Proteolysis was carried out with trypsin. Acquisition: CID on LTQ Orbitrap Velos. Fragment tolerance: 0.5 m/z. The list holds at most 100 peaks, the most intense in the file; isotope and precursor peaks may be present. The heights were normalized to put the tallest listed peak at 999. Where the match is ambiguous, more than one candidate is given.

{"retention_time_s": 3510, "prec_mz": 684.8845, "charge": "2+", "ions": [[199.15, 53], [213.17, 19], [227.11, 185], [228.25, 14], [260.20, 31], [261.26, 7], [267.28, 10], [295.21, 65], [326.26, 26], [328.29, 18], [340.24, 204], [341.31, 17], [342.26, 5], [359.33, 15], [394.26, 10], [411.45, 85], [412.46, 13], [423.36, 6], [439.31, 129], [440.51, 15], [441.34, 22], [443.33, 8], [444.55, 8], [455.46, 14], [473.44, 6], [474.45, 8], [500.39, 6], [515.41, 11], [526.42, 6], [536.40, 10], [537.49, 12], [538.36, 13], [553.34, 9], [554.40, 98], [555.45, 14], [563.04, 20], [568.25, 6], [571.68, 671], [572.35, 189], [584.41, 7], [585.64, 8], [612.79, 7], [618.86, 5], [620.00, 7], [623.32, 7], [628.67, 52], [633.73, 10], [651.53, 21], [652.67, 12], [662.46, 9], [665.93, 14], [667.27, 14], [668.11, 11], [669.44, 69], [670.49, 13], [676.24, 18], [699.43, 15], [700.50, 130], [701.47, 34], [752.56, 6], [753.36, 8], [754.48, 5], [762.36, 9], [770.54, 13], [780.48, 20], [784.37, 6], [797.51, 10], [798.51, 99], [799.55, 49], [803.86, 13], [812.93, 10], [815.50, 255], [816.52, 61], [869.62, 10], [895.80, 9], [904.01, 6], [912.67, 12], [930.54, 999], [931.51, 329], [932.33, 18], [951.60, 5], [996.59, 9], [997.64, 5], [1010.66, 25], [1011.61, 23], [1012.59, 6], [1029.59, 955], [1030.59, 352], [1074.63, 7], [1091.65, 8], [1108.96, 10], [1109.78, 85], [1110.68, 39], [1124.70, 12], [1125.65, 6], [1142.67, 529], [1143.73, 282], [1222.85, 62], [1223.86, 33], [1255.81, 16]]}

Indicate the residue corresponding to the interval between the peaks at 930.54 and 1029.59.
That is a gap of 99.05, so it matches valine (V) (residue mass 99.07).

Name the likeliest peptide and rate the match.
LLIVDDEPDVLK
P(correct): 0.99

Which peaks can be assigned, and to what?
a2 = 199.15 | b2 = 227.11 | y2 = 260.20 | b3 = 340.24 | a4 = 411.45 | b4 = 439.31 | b5 = 554.40 | b5 isotope = 555.45 | y10^2+ = 571.68 | y11^2+ = 628.67 | b6-H2O = 651.53 | b6 = 669.44 | b6 isotope = 670.49 | y6 = 700.50 | y6 isotope = 701.47 | b7 = 798.51 | b7 isotope = 799.55 | y7 = 815.50 | y7 isotope = 816.52 | y8 = 930.54 | y8 isotope = 931.51 | b9 = 1010.66 | y9 = 1029.59 | y9 isotope = 1030.59 | b10 = 1109.78 | b10 isotope = 1110.68 | y10 = 1142.67 | y10 isotope = 1143.73 | b11 = 1222.85 | b11 isotope = 1223.86

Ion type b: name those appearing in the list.
b2, b3, b4, b5, b6, b7, b9, b10 and b11.

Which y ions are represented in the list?
y2, y6, y7, y8, y9, y10 and y11.